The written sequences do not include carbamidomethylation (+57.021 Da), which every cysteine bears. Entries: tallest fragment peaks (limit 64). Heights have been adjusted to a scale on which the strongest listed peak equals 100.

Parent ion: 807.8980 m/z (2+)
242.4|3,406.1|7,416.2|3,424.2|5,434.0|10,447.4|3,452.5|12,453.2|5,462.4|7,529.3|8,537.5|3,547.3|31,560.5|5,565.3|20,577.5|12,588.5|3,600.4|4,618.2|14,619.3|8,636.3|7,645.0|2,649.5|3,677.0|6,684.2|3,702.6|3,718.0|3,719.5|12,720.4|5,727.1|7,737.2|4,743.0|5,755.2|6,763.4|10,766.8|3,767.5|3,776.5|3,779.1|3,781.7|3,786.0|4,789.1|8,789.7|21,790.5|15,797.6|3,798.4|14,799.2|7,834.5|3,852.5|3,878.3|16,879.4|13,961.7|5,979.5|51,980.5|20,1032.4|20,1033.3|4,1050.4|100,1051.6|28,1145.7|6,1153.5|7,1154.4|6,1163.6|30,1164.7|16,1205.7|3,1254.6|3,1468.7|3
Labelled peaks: 424.2 a5, 434.0 b5-H2O, 452.5 b5, 462.4 y4, 547.3 b6-H2O, 565.3 b6, 577.5 y5, 618.2 b7-H2O, 636.3 b7, 719.5 b8-H2O, 720.4 b8-H2O isotope, 737.2 b8, 763.4 y7, 834.5 b9-H2O, 852.5 b9, 878.3 y8, 979.5 y9, 980.5 y9 isotope, 1050.4 y10, 1051.6 y10 isotope, 1145.7 y11-H2O, 1153.5 b12, 1154.4 b12 isotope, 1163.6 y11, 1164.7 y11 isotope, 1254.6 b13, 1468.7 b15
Possible identities: {"SGSGYIATDSVDTTLK": 0.99}
Formula: C68H111N17O28
Error: +1.9 ppm
Bond coverage: 9 of 15
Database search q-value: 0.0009
Measured neutral mass: 1613.781 Da

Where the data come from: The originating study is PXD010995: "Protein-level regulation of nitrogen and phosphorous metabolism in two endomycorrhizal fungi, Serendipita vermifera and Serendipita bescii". Biological source: Serendipita vermifera MAFF 305830. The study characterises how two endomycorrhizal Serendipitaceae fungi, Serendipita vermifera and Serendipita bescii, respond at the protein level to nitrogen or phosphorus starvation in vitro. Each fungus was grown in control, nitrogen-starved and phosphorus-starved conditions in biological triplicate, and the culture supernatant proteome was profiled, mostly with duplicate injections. Sample conditions: method: 2D LC-MS/MS, LTQ Orbitrap. Digested with trypsin. The fragment scans are low resolution (about ±0.5 m/z).